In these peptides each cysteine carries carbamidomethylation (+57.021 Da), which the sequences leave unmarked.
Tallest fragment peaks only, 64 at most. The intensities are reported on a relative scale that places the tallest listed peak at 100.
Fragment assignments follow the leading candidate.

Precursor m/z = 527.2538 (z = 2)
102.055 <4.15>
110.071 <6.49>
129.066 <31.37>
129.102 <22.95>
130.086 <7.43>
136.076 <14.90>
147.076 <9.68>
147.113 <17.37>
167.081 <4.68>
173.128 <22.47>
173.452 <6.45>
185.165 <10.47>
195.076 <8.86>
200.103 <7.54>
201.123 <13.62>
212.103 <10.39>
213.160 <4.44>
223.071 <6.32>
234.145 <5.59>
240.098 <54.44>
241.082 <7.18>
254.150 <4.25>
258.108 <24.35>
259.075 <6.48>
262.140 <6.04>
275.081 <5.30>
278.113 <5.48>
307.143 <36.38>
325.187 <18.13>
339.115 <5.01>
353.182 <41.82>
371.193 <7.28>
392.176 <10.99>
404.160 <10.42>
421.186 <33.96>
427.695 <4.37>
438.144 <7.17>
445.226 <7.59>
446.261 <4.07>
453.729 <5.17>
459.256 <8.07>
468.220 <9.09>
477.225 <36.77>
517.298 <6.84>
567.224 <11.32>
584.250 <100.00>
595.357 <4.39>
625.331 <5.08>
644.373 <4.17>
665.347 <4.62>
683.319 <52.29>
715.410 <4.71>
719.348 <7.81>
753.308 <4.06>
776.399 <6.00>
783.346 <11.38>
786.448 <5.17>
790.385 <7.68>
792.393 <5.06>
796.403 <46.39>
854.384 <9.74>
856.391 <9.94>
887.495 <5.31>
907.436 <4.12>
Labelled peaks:
  584.250 y4
  240.098 b2-H2O
  683.319 y5
  796.403 y6
  353.182 b3-H2O
  307.143 y2
  421.186 y3
  258.108 b2
  129.102 y1-H2O
  147.113 y1
  136.076 immonium Y
  567.224 y4-NH3
  185.165 internal-LV-CO
  404.160 y3-NH3
  130.086 y1-NH3
  371.193 b3
  241.082 b2-NH3
  438.144 internal-YNC
  278.113 internal-YN
  275.081 internal-NC
  213.160 internal-LV
  102.055 a1
  907.436 y7-NH3
Interpretation: EQLVYNCK
Reliability: 99%
Modifications: only the fixed ones; Elemental formula: C45H72N12O15S; Monoisotopic mass: 1052.4961 Da; Bonds covered: 6 of 7; Order taken from the database: E1-Q2

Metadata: The study's record names Sulfurospirillum multivorans and Sulfurospirillum cavolei NBRC 109482. Recorded for this sample: material: cells; extract: crude extract, short SDS gel cleanup. Proteins were digested with trypsin. Instrument used: Orbitrap Fusion. Fragmentation used: HCD.